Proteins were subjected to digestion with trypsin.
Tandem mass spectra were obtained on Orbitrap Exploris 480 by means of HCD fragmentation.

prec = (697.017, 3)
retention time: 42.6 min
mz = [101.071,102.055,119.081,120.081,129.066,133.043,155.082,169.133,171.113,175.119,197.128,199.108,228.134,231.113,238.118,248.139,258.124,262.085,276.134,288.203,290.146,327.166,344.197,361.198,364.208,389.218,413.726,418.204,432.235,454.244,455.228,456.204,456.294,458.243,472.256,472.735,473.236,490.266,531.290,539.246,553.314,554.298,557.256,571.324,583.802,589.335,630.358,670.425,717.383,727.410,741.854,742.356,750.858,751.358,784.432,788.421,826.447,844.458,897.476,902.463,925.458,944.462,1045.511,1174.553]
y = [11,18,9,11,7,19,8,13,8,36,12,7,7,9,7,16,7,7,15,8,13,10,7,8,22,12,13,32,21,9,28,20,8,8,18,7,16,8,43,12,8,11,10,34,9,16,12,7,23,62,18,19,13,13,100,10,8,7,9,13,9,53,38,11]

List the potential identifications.
QFLTVPTGAETC(+57.02)GPVIQDR
Confidence: high, 99%

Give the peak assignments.
y7 784.432
y6 727.410
y8 944.462
y4 531.290
y9 1045.511
y1 175.119
b5-H2O 571.324
y3 418.204
y6++ 364.208
y14-H2O++ isotope 742.356
C(cam) immonium 133.043
E immonium 102.055
b4-H2O 472.256
y14-H2O++ 741.854
b5 589.335
b4-NH3 473.236
a2 248.139
b2 276.134
VP-CO internal 169.133
y14++ isotope 751.358
y2 290.146
y14++ 750.858
b3 389.218
VP internal 197.128
y5 630.358
F immonium 120.081
y10 1174.553
a1 101.071
PTGA internal 327.166
PTGAET internal 557.256
b9-H2O 897.476
b8-H2O 826.447
PT-CO internal 171.113
b4 490.266
GP internal 155.082
b8 844.458
PT internal 199.108
TC(+57.02) internal 262.085
y8++ 472.735
GA internal 129.066
b2-H2O 258.124

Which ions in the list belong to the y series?
y1, y2, y3, y4, y5, y6, y7, y8, y9, y10 and y14.

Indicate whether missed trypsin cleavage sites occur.
No.

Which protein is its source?
Phosphatase (C0Q91_16465, A0AB37XB90, Streptomyces albidoflavus), residues 637 to 655 (shared; other genes: 2).